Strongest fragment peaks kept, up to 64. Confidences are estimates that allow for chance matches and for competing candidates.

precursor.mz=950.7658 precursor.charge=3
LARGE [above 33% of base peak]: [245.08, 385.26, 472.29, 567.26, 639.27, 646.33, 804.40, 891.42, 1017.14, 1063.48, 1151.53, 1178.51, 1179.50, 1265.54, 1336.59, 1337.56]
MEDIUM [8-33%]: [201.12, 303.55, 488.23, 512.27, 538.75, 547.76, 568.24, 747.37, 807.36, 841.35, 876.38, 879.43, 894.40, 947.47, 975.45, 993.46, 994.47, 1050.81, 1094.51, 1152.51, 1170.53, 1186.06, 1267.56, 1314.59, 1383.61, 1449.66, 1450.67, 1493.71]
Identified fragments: 385.26 [y3 +PLR], 472.29 [y4 +S], 646.33 [y5 +C(pam)], 747.37 [y6 +T], 804.40 [y7 +G], 891.42 [y8 +S], 1063.48 [y10 +GD], 1178.51 [y11 +D], 1265.54 [y12 +S], 1336.59 [y13 +A], 1449.66 [y14 +L], 568.24 [b5], 639.27 [b6 +A], 807.36 [b8 +PA], 894.40 [b9 +S], 993.46 [b10 +V], 1094.51 [b11 +T], 547.76 [b11++], 1151.53 [b12 +G], 1314.59 [b13 +Y], 876.38 [b9-H2O], 975.45 [b10-H2O], 488.23 [b10-H2O++], 538.75 [b11-H2O++], 567.26 [b12-H2O++], 1383.61 [b14-H2O], 201.12 [int(VT)], 994.47 [b10 M+1], 1179.50 [y11 M+1]
Top candidate: HSDVEAPASVTGYSLASDGDSGTC(pam)SPLR - 0.99
Molecular formula: C117H184N34O47S
Calculated monoisotopic mass: 2849.2774 Da
Precursor error: -0.6 ppm
Explained intensity: 74%
Cleavages seen: 19 of 27
Protein match: Alpha-adducin (ADD1, A0A3Q1MTX3)
Protein positions: 407-434

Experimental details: The sample was prepared from Bos taurus. Recorded for this sample: strain: German Holstein; material: kidney cortex and medulla; medium: total mixed ration, 15% crude protein. The peptides result from digestion with trypsin. These spectra were measured on Q Exactive HF.